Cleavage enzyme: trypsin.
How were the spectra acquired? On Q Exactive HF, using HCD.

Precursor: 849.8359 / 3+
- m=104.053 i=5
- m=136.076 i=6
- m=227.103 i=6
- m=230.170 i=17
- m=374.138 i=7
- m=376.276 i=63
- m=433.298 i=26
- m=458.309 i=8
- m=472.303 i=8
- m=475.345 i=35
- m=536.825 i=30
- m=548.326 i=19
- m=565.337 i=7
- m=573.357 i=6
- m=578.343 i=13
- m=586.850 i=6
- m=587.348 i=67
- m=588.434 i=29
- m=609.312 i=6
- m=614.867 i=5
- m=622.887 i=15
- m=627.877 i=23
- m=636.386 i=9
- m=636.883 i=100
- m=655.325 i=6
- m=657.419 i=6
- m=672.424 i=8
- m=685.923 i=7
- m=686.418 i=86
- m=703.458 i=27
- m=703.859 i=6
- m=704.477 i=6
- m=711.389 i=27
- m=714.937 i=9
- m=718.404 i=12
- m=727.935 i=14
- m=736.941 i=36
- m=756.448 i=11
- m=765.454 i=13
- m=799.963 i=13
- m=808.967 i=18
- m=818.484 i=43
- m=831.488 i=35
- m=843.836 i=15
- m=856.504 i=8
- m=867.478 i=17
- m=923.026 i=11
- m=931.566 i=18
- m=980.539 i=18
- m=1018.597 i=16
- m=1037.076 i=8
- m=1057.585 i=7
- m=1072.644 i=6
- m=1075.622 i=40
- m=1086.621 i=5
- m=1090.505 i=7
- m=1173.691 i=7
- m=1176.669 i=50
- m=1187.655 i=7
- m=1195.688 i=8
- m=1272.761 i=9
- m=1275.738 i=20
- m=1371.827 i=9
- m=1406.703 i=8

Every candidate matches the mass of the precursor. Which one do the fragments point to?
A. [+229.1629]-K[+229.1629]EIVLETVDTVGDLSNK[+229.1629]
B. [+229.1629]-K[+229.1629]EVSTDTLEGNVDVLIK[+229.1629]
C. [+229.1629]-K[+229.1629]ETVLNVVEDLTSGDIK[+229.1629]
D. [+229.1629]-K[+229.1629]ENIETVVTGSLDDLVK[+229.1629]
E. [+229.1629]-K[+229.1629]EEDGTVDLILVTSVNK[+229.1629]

(D)

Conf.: confident, 99%
Annotated peaks: y1 (376.28); y2 (475.35); y3 (588.43); y4 (703.46); y5 (818.48); y6 (931.57); y7 (1018.60); y8 (1075.62); y9 (1176.67); y10 (1275.74); b4(2+) (472.30); b5 (1072.64); b5(2+) (536.83); b6 (1173.69); b6(2+) (587.35); b7 (1272.76); b7(2+) (636.88); b8 (1371.83); b8(2+) (686.42); b9(2+) (736.94); b10(2+) (765.45); b11(2+) (808.97); b13(2+) (923.03); b14(2+) (980.54); b15(2+) (1037.08); b16(2+) (1086.62); b6-18(2+) (578.34); b7-18(2+) (627.88); b9-18(2+) (727.94); b10-18(2+) (756.45); b11-18(2+) (799.96); b12-18(2+) (856.50); parent-18(3+) (843.84); intact tag (230.17)